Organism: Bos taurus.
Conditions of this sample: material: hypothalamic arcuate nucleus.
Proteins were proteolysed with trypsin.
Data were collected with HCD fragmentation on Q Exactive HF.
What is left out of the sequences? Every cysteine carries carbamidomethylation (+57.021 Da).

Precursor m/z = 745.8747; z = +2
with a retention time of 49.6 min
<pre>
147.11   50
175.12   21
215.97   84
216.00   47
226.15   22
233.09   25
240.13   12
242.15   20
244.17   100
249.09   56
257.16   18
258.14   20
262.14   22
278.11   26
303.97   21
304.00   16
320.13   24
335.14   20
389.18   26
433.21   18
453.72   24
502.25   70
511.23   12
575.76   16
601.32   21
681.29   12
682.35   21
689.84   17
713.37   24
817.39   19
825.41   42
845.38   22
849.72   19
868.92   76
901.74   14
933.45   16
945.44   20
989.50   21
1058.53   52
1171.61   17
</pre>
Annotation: y(1) +K = 147.11 | y(4) +PEE = 502.25 | y(5) +V = 601.32 | y(7) +TD = 817.39 | y(8) +Q = 945.44 | y(9) +L = 1058.53 | y(10) +I = 1171.61 | b(2) +M(ox)T = 249.09 | b(3) +A = 320.13 | b(4) +I = 433.21 | b(9) = 989.50 | y(2)-H2O = 258.14
Candidate: M(ox)TAILQTDVPEEK (0.99)
PTMs: oxidation on M1
Calculated monoisotopic mass: 1489.7334 Da
Bonds covered: 8 of 12
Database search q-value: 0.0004
From protein: Ankyrin 3 (ANK3, A0AAA9RXF1)
Neutral mass: 1489.735 Da